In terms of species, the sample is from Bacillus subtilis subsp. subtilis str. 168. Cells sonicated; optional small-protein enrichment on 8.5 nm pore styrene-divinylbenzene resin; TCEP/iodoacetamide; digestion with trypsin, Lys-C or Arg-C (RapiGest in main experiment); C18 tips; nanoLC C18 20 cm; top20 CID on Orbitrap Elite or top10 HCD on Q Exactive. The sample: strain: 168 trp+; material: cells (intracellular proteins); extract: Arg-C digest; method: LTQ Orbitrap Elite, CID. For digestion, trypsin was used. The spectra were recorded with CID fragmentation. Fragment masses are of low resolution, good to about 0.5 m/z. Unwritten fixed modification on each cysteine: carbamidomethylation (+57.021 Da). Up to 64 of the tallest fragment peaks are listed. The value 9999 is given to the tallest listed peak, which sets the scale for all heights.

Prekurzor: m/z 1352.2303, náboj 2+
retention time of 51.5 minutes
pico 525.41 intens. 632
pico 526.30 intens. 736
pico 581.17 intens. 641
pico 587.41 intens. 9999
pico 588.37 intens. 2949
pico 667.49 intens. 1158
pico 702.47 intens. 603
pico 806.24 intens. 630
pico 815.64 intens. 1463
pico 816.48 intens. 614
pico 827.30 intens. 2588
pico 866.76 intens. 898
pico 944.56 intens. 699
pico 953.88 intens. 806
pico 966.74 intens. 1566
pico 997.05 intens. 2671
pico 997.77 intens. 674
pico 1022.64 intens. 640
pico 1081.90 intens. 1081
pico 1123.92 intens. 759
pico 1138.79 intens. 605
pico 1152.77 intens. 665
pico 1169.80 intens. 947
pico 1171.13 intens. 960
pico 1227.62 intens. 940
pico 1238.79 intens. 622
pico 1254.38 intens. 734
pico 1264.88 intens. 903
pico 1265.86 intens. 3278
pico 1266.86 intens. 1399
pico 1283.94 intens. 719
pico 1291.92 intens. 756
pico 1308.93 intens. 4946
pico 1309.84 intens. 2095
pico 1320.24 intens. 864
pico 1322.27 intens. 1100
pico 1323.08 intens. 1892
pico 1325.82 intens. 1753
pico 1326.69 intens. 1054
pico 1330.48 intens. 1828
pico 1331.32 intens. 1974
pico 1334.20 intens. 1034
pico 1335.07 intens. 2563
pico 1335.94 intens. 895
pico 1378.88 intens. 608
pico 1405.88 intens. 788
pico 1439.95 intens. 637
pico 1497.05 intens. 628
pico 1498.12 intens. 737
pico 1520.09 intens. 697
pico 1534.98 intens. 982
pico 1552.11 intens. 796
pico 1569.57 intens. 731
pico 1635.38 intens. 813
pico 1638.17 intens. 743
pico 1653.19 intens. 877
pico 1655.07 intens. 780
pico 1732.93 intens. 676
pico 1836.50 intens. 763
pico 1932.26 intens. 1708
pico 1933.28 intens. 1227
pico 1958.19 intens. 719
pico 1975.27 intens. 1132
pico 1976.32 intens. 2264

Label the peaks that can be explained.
{"y5+": 587.41, "y6+": 702.47, "y7+": 815.64, "y11+": 1325.82, "y13+": 1552.11, "y14+": 1653.19, "y14++": 827.30, "y17++": 997.05, "y19++": 1081.90, "y22++": 1227.62, "b11+": 1152.77, "b12+": 1265.86, "b13+": 1378.88, "b16+": 1732.93, "y11-NH3+": 1308.93, "y13-NH3+": 1534.98, "y17-NH3+": 1975.27, "b6-H2O+": 581.17, "y5+ iso1": 588.37, "y7+ iso1": 816.48, "b12+ iso1": 1266.86, "y11-NH3+ iso1": 1309.84, "y11+ iso1": 1326.69}

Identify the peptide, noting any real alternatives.
YSYAGGIPLETLIPKERIDAIVER 0.99